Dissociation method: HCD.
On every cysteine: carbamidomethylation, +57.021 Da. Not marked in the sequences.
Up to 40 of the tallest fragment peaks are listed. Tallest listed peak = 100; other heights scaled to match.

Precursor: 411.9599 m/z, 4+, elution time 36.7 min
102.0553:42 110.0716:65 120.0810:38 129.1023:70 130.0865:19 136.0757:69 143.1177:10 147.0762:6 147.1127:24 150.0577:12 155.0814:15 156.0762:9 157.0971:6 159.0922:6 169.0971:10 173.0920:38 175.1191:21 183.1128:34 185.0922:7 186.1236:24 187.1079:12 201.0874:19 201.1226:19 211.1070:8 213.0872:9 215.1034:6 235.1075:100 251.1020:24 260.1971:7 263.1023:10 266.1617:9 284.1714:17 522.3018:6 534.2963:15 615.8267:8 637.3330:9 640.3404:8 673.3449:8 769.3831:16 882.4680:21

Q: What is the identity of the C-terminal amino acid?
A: K, lysine.

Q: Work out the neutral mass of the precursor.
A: In daltons, 1643.810, from (m/z − 1.00728) × 4.

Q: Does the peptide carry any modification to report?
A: No reportable modification.

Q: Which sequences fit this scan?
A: AEVDYGKLEENLHK
Confidence: 0.99

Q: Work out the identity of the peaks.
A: y1-H2O (129.10); Y immonium (136.08); H immonium (110.07); E immonium (102.06); a2 (173.09); y1 (147.11); y7 (882.47); b2 (201.09); y1-NH3 (130.09); y2 (284.17); y6 (769.38); y9++ (534.30); y2-H2O (266.16); y5 (640.34); y11++ (673.34); y10++ (615.83)

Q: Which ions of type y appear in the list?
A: y1, y2, y5, y6, y7, y9, y10 and y11.

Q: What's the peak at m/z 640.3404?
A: The peak at m/z 640.3404 is the ion y5, which here means the last 5 residues (ENLHK), charge 1+.

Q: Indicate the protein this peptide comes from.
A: 4-hydroxy-2-oxoglutarate aldolase, mitochondrial (HOGA1, Q86XE5), residues 50 to 63.

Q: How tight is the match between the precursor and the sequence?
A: Compared with the calculated m/z (411.9612), the error amounts to -3.0 ppm.